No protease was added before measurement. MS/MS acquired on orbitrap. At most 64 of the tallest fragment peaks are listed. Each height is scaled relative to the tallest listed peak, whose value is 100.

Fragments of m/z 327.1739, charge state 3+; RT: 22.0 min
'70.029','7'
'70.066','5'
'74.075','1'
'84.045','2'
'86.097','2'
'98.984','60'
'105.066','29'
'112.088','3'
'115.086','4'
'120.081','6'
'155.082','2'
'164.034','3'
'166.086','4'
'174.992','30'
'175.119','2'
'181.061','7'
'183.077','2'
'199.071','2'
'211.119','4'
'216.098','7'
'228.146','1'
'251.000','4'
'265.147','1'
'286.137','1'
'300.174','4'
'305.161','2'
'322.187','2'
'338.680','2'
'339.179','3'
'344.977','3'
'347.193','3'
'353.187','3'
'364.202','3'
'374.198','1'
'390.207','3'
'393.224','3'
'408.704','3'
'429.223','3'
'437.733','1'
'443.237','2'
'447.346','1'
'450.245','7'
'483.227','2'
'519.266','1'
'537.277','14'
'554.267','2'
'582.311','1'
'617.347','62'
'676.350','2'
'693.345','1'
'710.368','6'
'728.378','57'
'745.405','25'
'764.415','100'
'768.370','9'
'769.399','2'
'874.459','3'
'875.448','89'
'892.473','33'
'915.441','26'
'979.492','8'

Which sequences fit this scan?
SQARSGARF
ID confidence: firm, 99%

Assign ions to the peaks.
166.09,y1
322.19,y2
393.22,y3
450.25,y4
537.28,y5
347.19,y6 2+
764.42,y7
892.47,y8
216.10,b2
443.24,b4
305.16,y2-NH3
519.27,y5-H2O
676.35,y6-NH3
338.68,y6-NH3 2+
374.20,y7-NH3 2+
874.46,y8-H2O
875.45,y8-NH3
437.73,y8-H2O 2+
199.07,b2-NH3
228.15,internal-AR
84.05,Q-NH3 immonium
112.09,R-NH3 immonium
120.08,F immonium

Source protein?
Phosphatidylinositol 5-phosphate 4-kinase type-2 alpha (PIP4K2A, P48426), residues 126 to 134.